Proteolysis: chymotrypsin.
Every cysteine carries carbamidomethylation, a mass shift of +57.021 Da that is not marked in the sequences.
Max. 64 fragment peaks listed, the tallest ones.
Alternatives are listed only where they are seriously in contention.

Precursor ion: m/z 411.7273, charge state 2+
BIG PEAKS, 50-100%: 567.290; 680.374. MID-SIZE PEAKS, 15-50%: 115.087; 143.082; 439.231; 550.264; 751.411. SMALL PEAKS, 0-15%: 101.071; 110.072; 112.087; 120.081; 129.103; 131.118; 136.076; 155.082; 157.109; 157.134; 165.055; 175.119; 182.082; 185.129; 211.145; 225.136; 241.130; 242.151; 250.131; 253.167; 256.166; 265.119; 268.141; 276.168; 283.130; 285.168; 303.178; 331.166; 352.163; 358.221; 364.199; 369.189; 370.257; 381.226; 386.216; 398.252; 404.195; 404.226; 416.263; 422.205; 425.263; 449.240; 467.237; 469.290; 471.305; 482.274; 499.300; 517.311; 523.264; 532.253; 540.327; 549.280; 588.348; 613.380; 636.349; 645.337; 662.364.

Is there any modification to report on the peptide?
No modifications to list.

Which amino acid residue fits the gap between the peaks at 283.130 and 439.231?
It works out to 156.101, which fits arginine (R) (residue mass 156.101).

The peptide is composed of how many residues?
7 amino acid residues.

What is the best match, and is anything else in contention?
AALQRTY (confidence 99%)

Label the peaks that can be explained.
| m/z | ion |
|---|---|
| 101.07 | Imm-Q |
| 112.09 | Imm-R-NH3 |
| 115.09 | a2 |
| 136.08 | Imm-Y |
| 143.08 | b2 |
| 157.13 | internal AL-CO |
| 182.08 | y1 |
| 185.13 | internal AL |
| 242.15 | internal LQ |
| 256.17 | b3 |
| 265.12 | y2-H2O |
| 283.13 | y2 |
| 285.17 | internal QR |
| 386.22 | internal QRT |
| 398.25 | internal LQR |
| 422.21 | y3-NH3 |
| 439.23 | y3 |
| 469.29 | internal ALQR |
| 499.30 | internal LQRT |
| 540.33 | b5 |
| 549.28 | y4-H2O |
| 550.26 | y4-NH3 |
| 567.29 | y4 |
| 662.36 | y5-H2O |
| 680.37 | y5 |
| 751.41 | y6 |

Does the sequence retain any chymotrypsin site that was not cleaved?
The enzyme failed to cut after L3, giving a count of 1.

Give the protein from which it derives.
Small ribosomal subunit protein uS5 (rps-2, P51403), residues 238 to 244.